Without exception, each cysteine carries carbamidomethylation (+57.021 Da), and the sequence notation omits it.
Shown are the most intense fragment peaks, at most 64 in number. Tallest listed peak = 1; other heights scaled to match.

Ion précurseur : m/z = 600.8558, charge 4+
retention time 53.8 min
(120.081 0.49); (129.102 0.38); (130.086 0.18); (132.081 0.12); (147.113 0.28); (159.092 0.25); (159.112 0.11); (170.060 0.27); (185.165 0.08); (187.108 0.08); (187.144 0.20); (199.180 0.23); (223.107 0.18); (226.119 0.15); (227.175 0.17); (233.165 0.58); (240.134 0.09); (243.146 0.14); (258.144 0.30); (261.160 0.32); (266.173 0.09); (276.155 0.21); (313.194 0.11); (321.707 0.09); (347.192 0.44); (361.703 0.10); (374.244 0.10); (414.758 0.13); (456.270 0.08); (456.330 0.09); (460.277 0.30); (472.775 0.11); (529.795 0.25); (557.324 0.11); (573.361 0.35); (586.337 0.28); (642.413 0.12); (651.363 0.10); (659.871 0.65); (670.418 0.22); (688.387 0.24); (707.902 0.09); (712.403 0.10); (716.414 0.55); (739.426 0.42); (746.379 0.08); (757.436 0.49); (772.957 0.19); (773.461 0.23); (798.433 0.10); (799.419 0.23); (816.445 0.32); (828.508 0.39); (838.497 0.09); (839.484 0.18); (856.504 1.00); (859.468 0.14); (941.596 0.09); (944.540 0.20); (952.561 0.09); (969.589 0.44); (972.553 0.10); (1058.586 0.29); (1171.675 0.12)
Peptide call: WLRTISVILFLNKQDLLAEK
Assignment confidence: very high
PTMs: none; Monoisotopic mass: 2399.3941 Da; Source protein: Guanine nucleotide-binding protein G(s) subunit alpha isoforms short (GNAS, P63092); Protein positions: 281-300; Species: Homo sapiens
Annotated peaks:
- 120.081: imm(F)
- 129.102: y1-H2O
- 130.086: y1-NH3
- 147.113: y1
- 159.092: imm(W)
- 159.112: internal SV-CO
- 187.108: internal SV
- 199.180: internal IL-CO
- 227.175: internal IL
- 233.165: internal LF-CO
- 243.146: internal NK
- 258.144: y2-H2O
- 261.160: internal LF
- 276.155: y2
- 347.192: y3
- 374.244: internal ILF
- 456.270: b3
- 460.277: y4
- 472.775: y8++
- 529.795: y9++
- 557.324: b4
- 573.361: y5
- 586.337: y10++
- 651.363: y11-NH3++
- 659.871: y11++
- 688.387: y6
- 707.902: y12-NH3++
- 716.414: y12++
- 739.426: b6-H2O
- 757.436: b6
- 772.957: y13++
- 773.461: y13++ isotope
- 798.433: y7-H2O
- 799.419: y7-NH3
- 816.445: y7
- 828.508: a7
- 838.497: b7-H2O
- 839.484: b7-NH3
- 856.504: b7
- 941.596: a8
- 944.540: y8
- 952.561: b8-NH3
- 969.589: b8
- 1058.586: y9
- 1171.675: y10

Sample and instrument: Taxon: Homo sapiens. The protein sample was treated with trypsin for digestion. Precursor fragmentation: HCD.